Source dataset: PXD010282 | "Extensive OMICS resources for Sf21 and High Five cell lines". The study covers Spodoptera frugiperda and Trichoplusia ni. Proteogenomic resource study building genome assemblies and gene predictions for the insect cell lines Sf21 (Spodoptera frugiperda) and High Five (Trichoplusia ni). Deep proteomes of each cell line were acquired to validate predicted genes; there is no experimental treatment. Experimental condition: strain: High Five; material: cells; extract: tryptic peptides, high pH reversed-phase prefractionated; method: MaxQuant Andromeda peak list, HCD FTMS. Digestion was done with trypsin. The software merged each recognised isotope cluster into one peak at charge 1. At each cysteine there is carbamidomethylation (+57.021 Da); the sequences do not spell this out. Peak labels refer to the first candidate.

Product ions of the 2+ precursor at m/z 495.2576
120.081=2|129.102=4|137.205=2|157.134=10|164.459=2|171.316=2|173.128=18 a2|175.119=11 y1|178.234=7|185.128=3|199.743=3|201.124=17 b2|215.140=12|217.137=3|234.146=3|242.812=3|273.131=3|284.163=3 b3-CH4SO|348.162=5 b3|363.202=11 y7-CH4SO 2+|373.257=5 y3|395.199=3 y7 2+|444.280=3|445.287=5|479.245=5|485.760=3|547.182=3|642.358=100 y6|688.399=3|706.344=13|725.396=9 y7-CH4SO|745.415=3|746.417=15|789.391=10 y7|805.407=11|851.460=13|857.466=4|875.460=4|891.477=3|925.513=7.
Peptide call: SLM[+15.9949]PGDVVR (0.90)
Calculated mass: 988.5012 Da
Mass error: -0.5 ppm
Cleavages seen: 4 of 8
Neutral mass: 988.501 Da